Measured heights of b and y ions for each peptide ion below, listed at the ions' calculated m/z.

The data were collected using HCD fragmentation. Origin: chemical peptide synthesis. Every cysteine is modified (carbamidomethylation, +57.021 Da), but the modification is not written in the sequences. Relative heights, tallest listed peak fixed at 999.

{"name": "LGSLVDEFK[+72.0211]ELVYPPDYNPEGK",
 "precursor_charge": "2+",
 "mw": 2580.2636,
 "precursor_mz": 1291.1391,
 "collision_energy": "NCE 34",
 "mass_to_charge": [171.1128, 204.1343, 258.1448, 333.1768, 371.2289, 430.2296, 470.2973, 544.2725, 585.3243, 696.3457, 707.3359, 714.3668, 822.3629, 919.4156, 934.4593, 1016.4683, 1179.5317, 1190.5940, 1278.6001, 1391.6842, 1520.7268],
 "abundance": [23, 74, 90, 20, 24, 265, 27, 93, 26, 38, 114, 26, 33, 93, 16, 999, 200, 27, 19, 39, 20],
 "assignment": ["b2", "y2", "b3", "y3", "b4", "y4", "b5", "y5", "b6", "y12^2", "y6", "b7", "y7", "y8", "y15^2", "y9", "y10", "b10", "y11", "y12", "y13"]}

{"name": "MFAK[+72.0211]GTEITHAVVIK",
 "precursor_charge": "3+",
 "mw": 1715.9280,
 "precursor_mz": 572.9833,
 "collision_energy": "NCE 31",
 "mass_to_charge": [147.1128, 260.1969, 279.1162, 333.7185, 350.1533, 359.2653, 384.2423, 440.7844, 458.3337, 505.3057, 526.2601, 529.3708, 550.2694, 555.8295, 584.3402, 594.7896, 630.3081, 666.4297, 679.8423, 684.3983, 719.9169, 767.4774, 793.4510, 837.3811, 880.5615, 950.4652, 1009.6041, 1051.5128, 1110.6517, 1167.6732, 1188.5718, 1259.6089, 1358.6772, 1367.7893, 1457.7457],
 "abundance": [999, 600, 759, 165, 264, 239, 80, 84, 96, 44, 3, 258, 67, 92, 588, 39, 42, 311, 21, 584, 452, 381, 188, 12, 219, 11, 289, 8, 165, 501, 3, 13, 11, 3, 6],
 "assignment": ["y1", "y2", "b2", "y6^2", "b3", "y3", "y7^2", "y8^2", "y4", "y9^2", "b9^2", "y5", "b4", "y10^2", "y11^2", "b10^2", "b11^2", "y6", "b12^2", "y12^2", "y13^2", "y7", "y14^2", "b7", "y8", "b8", "y9", "b9", "y10", "y11", "b10", "b11", "b12", "y12", "b13"]}

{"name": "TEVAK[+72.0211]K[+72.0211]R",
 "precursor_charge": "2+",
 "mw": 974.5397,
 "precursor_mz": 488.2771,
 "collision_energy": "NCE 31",
 "mass_to_charge": [175.1190, 231.0975, 323.6978, 330.1660, 373.2320, 375.2350, 401.2031, 437.7533, 575.3511, 601.3192, 646.3882, 745.4567, 874.4993],
 "abundance": [372, 999, 104, 194, 167, 205, 28, 74, 295, 3, 841, 898, 68],
 "assignment": ["y1", "b2", "y4^2", "b3", "y5^2", "y2", "b4", "y6^2", "y3", "b5", "y4", "y5", "y6"]}

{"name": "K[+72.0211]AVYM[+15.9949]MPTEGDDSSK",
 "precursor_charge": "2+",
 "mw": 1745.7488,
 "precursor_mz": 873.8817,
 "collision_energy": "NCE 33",
 "mass_to_charge": [147.1128, 272.1605, 321.1768, 371.2289, 436.2038, 608.2522, 737.2948, 838.3425, 935.3953, 1066.4358, 1213.4712, 1376.5344],
 "abundance": [753, 911, 99, 740, 109, 327, 180, 131, 999, 363, 151, 169],
 "assignment": ["y1", "b2", "y3", "b3", "y4", "y6", "y7", "y8", "y9", "y10", "y11", "y12"]}

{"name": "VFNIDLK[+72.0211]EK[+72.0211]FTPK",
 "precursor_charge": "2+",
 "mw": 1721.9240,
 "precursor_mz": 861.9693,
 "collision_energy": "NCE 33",
 "mass_to_charge": [147.1128, 244.1656, 247.1441, 345.2133, 361.1870, 411.2238, 474.2711, 492.2816, 567.8239, 589.2980, 692.3978, 702.3821, 821.4404, 902.4982, 1021.5565, 1031.5408, 1134.6405, 1231.6569, 1249.6675, 1362.7515, 1476.7944, 1623.8628],
 "abundance": [166, 744, 723, 442, 920, 38, 159, 170, 35, 96, 292, 33, 475, 23, 588, 41, 403, 105, 999, 275, 264, 24],
 "assignment": ["y1", "y2", "b2", "y3", "b3", "y6^2", "b4", "y4", "y8^2", "b5", "y5", "b6", "y6", "b7", "y7", "b8", "y8", "b9", "y9", "y10", "y11", "y12"]}

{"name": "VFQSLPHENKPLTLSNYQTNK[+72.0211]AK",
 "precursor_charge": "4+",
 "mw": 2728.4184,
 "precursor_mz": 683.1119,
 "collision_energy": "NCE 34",
 "mass_to_charge": [147.1128, 218.1499, 247.1441, 317.1819, 375.2027, 381.2112, 418.2660, 462.2347, 464.2541, 532.3090, 575.3188, 633.3566, 719.0429, 746.4014, 761.4152, 771.3939, 775.4147, 785.7483, 809.4304, 828.4344, 846.4594, 877.4573, 896.4836, 903.4809, 924.4785, 938.4730, 961.0049, 985.0125, 1029.5343, 1038.5215, 1052.5160, 1078.0608, 1099.5657, 1125.5535, 1134.6028, 1178.1188, 1180.6110, 1238.6376, 1339.6852, 1452.7693, 1549.8220, 1677.9170, 1791.9600],
 "abundance": [152, 319, 338, 11, 92, 19, 234, 54, 10, 318, 38, 999, 37, 27, 528, 42, 70, 14, 16, 23, 15, 24, 27, 67, 322, 92, 36, 13, 63, 213, 80, 212, 31, 401, 39, 28, 20, 112, 104, 24, 104, 19, 13],
 "assignment": ["y1", "y2", "b2", "y5^2", "b3", "y6^2", "y3", "b4", "b12^3", "y4", "b5", "y5", "y18^3", "b13^2", "y6", "b20^3", "y13^2", "y20^3", "b7", "y21^3", "b15^2", "y22^3", "y15^2", "b16^2", "y7", "b8", "y16^2", "b17^2", "y17^2", "y8", "b9", "y18^2", "b19^2", "y9", "y19^2", "y20^2", "b10", "y10", "y11", "y12", "y13", "y14", "y15"]}

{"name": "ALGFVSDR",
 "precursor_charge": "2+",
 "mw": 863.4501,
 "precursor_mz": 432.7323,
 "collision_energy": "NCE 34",
 "mass_to_charge": [175.1190, 185.1284, 242.1499, 290.1459, 312.1610, 377.1779, 397.2138, 476.2463, 680.3362],
 "abundance": [999, 177, 65, 83, 39, 953, 30, 55, 45],
 "assignment": ["y1", "b2", "b3", "y2", "y5^2", "y3", "y7^2", "y4", "y6"]}

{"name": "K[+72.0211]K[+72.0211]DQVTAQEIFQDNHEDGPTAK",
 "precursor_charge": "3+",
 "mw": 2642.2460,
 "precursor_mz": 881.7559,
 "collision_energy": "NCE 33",
 "mass_to_charge": [147.1128, 201.1234, 218.1499, 319.1976, 372.2003, 401.2395, 416.2504, 422.7242, 427.7038, 473.2718, 484.7253, 516.2664, 522.2720, 542.2387, 586.7933, 588.2988, 606.2680, 644.3250, 679.8022, 717.3414, 736.3442, 743.3934, 800.8655, 844.4411, 854.4003, 864.8948, 900.4134, 915.4782, 950.9372, 968.4432, 1000.4714, 1043.5367, 1083.4701, 1114.5088, 1122.0142, 1172.5793, 1211.5287, 1358.5972, 1471.6812, 1600.7238, 1728.7823, 1799.8195, 1900.8672],
 "abundance": [302, 100, 999, 53, 25, 758, 159, 73, 48, 761, 48, 520, 38, 31, 109, 295, 31, 420, 173, 215, 89, 299, 60, 117, 234, 46, 99, 94, 111, 260, 47, 46, 392, 75, 74, 77, 256, 535, 178, 124, 42, 29, 28],
 "assignment": ["y1", "b2^2", "y2", "y3", "b5^2", "b2", "y4", "b6^2", "y8^2", "y5", "y9^2", "b3", "b8^2", "y10^2", "b9^2", "y6", "y11^2", "b4", "y12^2", "y7", "y13^2", "b5", "y14^2", "b6", "y8", "y15^2", "y16^2", "b7", "y17^2", "y9", "y18^2", "b8", "y10", "b18^2", "y20^2", "b9", "y11", "y12", "y13", "y14", "y15", "y16", "y17"]}

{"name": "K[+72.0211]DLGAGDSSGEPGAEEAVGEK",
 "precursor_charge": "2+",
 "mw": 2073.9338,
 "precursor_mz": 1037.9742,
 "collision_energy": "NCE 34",
 "mass_to_charge": [147.1128, 316.1503, 333.1768, 429.2344, 486.2558, 557.2930],
 "abundance": [351, 921, 338, 661, 999, 861],
 "assignment": ["y1", "b2", "y3", "b3", "b4", "b5"]}

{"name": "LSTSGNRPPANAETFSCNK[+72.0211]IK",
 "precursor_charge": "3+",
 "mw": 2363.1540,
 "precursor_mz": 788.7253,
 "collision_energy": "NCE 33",
 "mass_to_charge": [147.1128, 201.1234, 260.1969, 460.3130, 574.3559, 583.7993, 716.3686, 727.8508, 981.5112, 988.4863, 1052.9895, 1166.5913, 1295.6339],
 "abundance": [749, 999, 324, 462, 501, 204, 371, 137, 304, 268, 179, 244, 364],
 "assignment": ["y1", "b2", "y2", "y3", "y4", "b12^2", "b7", "y12^2", "b10", "y17^2", "b19^2", "b12", "b13"]}

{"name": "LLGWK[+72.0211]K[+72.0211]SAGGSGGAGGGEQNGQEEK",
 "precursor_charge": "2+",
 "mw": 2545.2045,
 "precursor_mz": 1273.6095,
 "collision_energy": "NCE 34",
 "mass_to_charge": [147.1128, 276.1554, 284.1969, 405.1980, 470.2762, 590.2780, 670.3923, 704.3210, 961.4221, 1075.4651, 1132.4866, 1518.6415, 1676.7107],
 "abundance": [566, 438, 773, 416, 433, 999, 710, 924, 500, 833, 710, 675, 718],
 "assignment": ["y1", "y2", "b3", "y3", "b4", "y5", "b5", "y6", "y8", "y10", "y11", "y17", "y19"]}